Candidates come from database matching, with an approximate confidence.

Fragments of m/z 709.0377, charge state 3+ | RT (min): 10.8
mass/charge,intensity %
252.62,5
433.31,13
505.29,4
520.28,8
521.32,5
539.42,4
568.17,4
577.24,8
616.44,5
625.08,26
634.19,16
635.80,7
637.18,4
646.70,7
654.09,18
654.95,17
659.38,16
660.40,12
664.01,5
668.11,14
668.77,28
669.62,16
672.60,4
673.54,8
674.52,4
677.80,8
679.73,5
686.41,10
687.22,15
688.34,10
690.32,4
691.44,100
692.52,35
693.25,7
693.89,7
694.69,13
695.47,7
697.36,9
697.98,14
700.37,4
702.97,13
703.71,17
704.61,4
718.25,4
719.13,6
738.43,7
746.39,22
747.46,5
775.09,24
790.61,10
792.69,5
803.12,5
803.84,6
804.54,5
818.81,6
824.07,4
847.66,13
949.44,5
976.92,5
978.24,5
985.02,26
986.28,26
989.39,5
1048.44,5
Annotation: 433.31 y2, 520.28 y3, 539.42 b9^2, 577.24 y4, 625.08 b11^2, 634.19 y5, 659.38 b12-18^2, 668.77 y14^2 or b12^2, 691.44 y6, 692.52 y6 M+1, 746.39 b14^2, 775.09 b15^2, 790.61 y7, 1048.44 y10
ID: (+229.16)-RTNSTGGSSGNSVGGGSGK(+229.16) - 99%
Mods: a TMT 6/10/11-plex tag on the N-terminus and a TMT 6/10/11-plex tag on K19; Formula: C78[13C]8H147N27[15N]2O33; Bonds covered: 8 of 18; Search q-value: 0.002; Source protein: ELKS/Rab6-interacting/CAST family member 1 (Erc1, Q99MI1); Residues: 34-52; Species: Mus musculus; Residues whose order the peaks leave open: R1-S9, G10-N11, G18-K19

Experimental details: The study's record names Homo sapiens and Mus musculus. Conditions of this sample: material: hippocampus; tmt channels: Ubqln2 knockout and wild type littermates mixed; method: TMT10-plex SPS-MS3, Orbitrap Fusion; fraction: 3. Enzyme used for proteolysis: trypsin. Fragment ions were generated by CID. The fragment scans are low resolution (about ±0.5 m/z).